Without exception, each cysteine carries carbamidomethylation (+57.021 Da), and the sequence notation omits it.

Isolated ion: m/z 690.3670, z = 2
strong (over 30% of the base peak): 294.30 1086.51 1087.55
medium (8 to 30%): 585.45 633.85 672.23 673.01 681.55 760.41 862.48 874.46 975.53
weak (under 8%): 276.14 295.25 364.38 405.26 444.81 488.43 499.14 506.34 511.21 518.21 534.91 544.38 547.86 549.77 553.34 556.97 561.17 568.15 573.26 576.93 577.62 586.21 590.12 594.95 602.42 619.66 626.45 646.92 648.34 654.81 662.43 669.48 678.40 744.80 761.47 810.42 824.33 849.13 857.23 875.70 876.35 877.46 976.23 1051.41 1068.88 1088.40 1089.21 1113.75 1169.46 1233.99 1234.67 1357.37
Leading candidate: LPGHLLENPN(+0.98)FK (almost certain, 99%)
Formula: C64H98N16O18; Species: Mus musculus; Stretches of unproven order: G3-H4, L6-E7, P9-N10, F11-K12
Ion assignments: 276.14: y2-H2O, 294.30: y2, 405.26: b4, 506.34: y4, 518.21: b5, 585.45: y10++, 633.85: y11++, 681.55: parent-H2O++, 760.41: b7, 862.48: y7, 874.46: b8, 975.53: y8, 1086.51: b10, 1087.55: b10 isotope

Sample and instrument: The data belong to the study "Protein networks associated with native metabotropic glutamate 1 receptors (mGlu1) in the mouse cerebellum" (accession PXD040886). The sample was taken from Mus musculus. Enzyme used for proteolysis: trypsin. Fragment spectra were generated by CID and measured on LTQ Orbitrap. The fragment scans are low resolution (about ±0.5 m/z).